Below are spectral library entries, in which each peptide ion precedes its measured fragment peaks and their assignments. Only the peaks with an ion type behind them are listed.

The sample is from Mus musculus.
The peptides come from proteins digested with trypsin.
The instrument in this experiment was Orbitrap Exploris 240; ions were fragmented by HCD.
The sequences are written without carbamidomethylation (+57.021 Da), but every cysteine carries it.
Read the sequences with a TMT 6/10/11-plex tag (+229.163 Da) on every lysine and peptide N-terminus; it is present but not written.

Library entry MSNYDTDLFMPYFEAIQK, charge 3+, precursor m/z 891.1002
120.079|42 F immonium
136.074|14 Y immonium
199.068|3 internal-DT-H2O
201.083|1 internal-EA
217.078|4 internal-DT
230.166|18 cleaved tag
233.125|24 internal-PY-CO
249.119|2 internal-FE-CO
261.119|19 internal-PY
277.114|6 internal-FE
279.093|3 internal-YD
283.140|3 internal-YF-CO
311.134|3 internal-YF
314.093|2 internal-DTD-H2O
332.103|2 internal-DTD
333.211|2 a1
348.150|6 internal-FEA
361.205|6 b1
376.270|23 y1
392.158|4 internal-MPY
408.185|9 internal-PYF
440.173|2 internal-YFE
448.235|4 b2
486.317|3 y2-H2O
487.299|7 y2-NH3
504.326|43 y2
511.207|3 internal-YFEA
534.282|1 a3
537.225|8 internal-PYFE
562.277|20 b3
608.261|7 internal-PYFEA
617.408|24 y3
671.418|1 y4-NH3
688.443|22 y4
697.342|5 a4
721.342|1 internal-PYFEAI
725.336|14 b4
799.473|2 y5-H2O
817.484|14 y5
823.336|1 b5-NH3
840.361|27 b5
923.396|1 b6-H2O
941.407|4 b6
964.550|13 y6
1038.420|4 b7-H2O
1056.432|100 b7
1127.609|5 y7
1141.519|4 a8
1151.505|1 b8-H2O
1152.491|1 b8-NH3
1169.514|37 b8
1207.641|1 y8-NH3
1224.661|18 y8
1288.584|6 a9
1298.573|1 b9-H2O
1316.580|19 b9
1355.700|2 y9
1419.624|1 a10
1447.616|6 b10
Estimated confidence: very high

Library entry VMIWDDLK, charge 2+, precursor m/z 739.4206
159.090|9 W immonium
230.167|100 cleaved tag
301.239|29 a1
329.233|42 b1
376.270|29 y1
417.133|5 internal-WDD
432.278|6 a2
460.272|60 b2
489.352|46 y2
530.216|4 internal-IWDD
545.361|10 a3
573.354|30 b3
604.378|28 y3
719.401|13 y4
731.436|4 a4
759.430|4 b4
874.455|17 b5
905.480|27 y5
989.479|32 b6
1018.561|10 y6
1102.571|3 b7
1149.596|17 y7
Estimated confidence: very high

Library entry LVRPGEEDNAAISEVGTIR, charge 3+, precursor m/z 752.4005
112.085|12 R-NH3 immonium
157.106|5 y1-H2O
157.131|7 internal-AI-CO
158.090|14 y1-NH3
175.116|69 y1
185.126|7 internal-AI
187.141|11 internal-TI-CO
215.135|8 internal-TI
217.079|12 internal-SE
230.166|34 cleaved tag
271.172|16 y2-NH3
284.119|10 internal-PGE
288.198|9 y2
299.711|9 b3++
315.254|6 a1
343.248|18 b1
372.218|7 y3-NH3
413.160|7 internal-PGEE
429.239|15 y4-NH3
441.268|10 b6++
442.316|17 b2
446.265|17 y4
464.748|6 y9-NH3++
505.788|16 b7++
528.185|12 internal-PGEED
545.332|52 y5
563.300|100 b8++
581.388|58 b3-NH3
598.413|10 b3
611.809|9 b9-NH3++
620.320|65 b9++
647.326|10 b10-NH3++
655.839|68 b10++
674.372|19 y6
682.847|6 b11-NH3++
691.356|94 b11++
735.460|17 b5-NH3
743.392|6 y7-H2O
746.394|7 parent-H2O+++
746.728|22 parent-NH3+++
747.896|33 b12++
761.401|99 y7
782.407|17 b13-H2O++
782.908|22 b13-H2O++ M+1
791.411|22 b13++
846.924|16 b14-H2O++
855.932|22 b14++
856.430|26 b14++ M+1
864.500|18 b6-NH3
874.483|48 y8
933.978|5 b16++
945.519|41 y9
956.972|6 y18++
993.538|5 b7-NH3
1016.556|25 y10
1108.566|14 b8-NH3
1113.578|10 y11-NH3
1125.589|12 b8
1130.596|47 y11
1239.631|5 b9
1245.623|13 y12
1282.675|8 a10
1310.670|6 b10
1353.709|15 a11
1374.661|7 y13
1381.702|17 b11
1657.774|15 y16
1658.777|20 y16 M+1
Estimated confidence: very high

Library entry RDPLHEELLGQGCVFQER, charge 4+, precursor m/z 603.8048
110.070|8 H immonium
120.079|12 F immonium
133.041|10 C(cam) immonium
158.090|4 y1-NH3
175.116|13 y1
186.084|6 internal-GQ
218.056|5 internal-GC
230.167|2 cleaved tag
232.108|5 internal-CV-CO
243.105|4 internal-GQG
251.149|3 b2++
258.105|1 internal-QE
260.102|1 internal-CV
267.104|2 internal-HE
276.130|4 internal-FQ
287.131|3 y2-NH3
290.143|1 y4++
304.157|4 y2
317.122|2 internal-GCV
326.512|2 b6+++
356.215|1 b4++
369.526|6 b7+++
386.265|2 b1
396.146|1 internal-HEE
405.171|2 internal-FQE
407.220|2 b8+++
415.187|4 y3-NH3
416.232|2 b5-NH3++
424.744|16 b5++
432.213|12 y3
480.751|3 b6-NH3++
484.263|3 b2-NH3
489.264|24 b6++
501.291|12 b2
503.223|2 y8-H2O++
509.227|1 internal-LHEE
525.613|1 b12+++
544.778|2 b7-H2O++
545.273|4 b7-NH3++
553.785|100 b7++
562.253|4 y4-NH3
579.279|53 y4
601.320|3 b8-H2O++
606.278|4 internal-PLHEE
610.326|55 b8++
661.319|2 y5-NH3
666.867|16 b9++
678.345|28 y5
683.428|3 a4
694.398|3 b4-NH3
695.375|11 b10++
711.424|5 b4
719.359|2 internal-PLHEEL
759.405|5 b11++
779.404|2 b12-NH3++
787.914|3 b12++
788.416|4 b12++ M+1
838.373|11 y6
848.481|3 b5
895.393|21 y7
977.518|1 b6
1006.423|1 y8-NH3
1063.446|2 y9-NH3
1080.471|4 y9
1106.562|3 b7
1219.646|1 b8
Estimated confidence: very high

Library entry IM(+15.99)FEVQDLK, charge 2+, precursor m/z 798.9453
120.079|2 F immonium
230.166|61 cleaved tag
315.254|43 a1
343.156|2 internal-VQD
343.249|24 b1
376.270|21 y1
424.147|1 internal-M(+15.99)FE
426.285|11 b2-CH4SO
489.352|48 y2
490.282|6 b2
573.350|8 b3-CH4SO
604.377|14 y3
609.353|2 a3
637.346|2 b3
702.390|29 b4-CH4SO
714.423|2 y4-H2O
715.408|3 y4-NH3
732.433|15 y4
738.391|2 a4
766.387|7 b4
766.945|100 parent-CH4SO++
801.457|12 b5-CH4SO
814.473|1 y5-NH3
831.500|16 y5
865.453|3 b5
929.513|10 b6-CH4SO
942.530|2 y6-H2O
960.540|10 y6
993.508|2 b6
1044.538|37 b7-CH4SO
1089.592|2 y7-H2O
1090.580|1 y7-NH3
1107.606|11 y7
1108.528|5 b7
1157.620|6 b8-CH4SO
1190.641|28 y8-CH4SO
1221.618|1 b8
1254.641|1 y8
Estimated confidence: very high

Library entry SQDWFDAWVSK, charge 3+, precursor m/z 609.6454
120.079|35 F immonium
159.089|100 W immonium
187.105|1 internal-VS
230.125|2 internal-AW-CO
230.166|14 cleaved tag
258.120|2 internal-AW
263.098|10 internal-FD
302.109|1 internal-DW
317.197|4 b1
376.270|22 y1
417.259|1 a2
445.254|8 b2
445.290|1 y2-H2O
463.300|89 y2
543.252|1 b3-NH3
544.357|2 y3-H2O
560.279|75 b3
562.367|53 y3
718.359|8 a4
746.354|37 b4
748.443|11 y4
819.479|3 y5
865.425|4 a5
893.420|7 b5
934.505|2 y6
990.434|2 b6-H2O
1008.445|61 b6
1051.486|4 a7
1079.480|26 b7
Estimated confidence: very high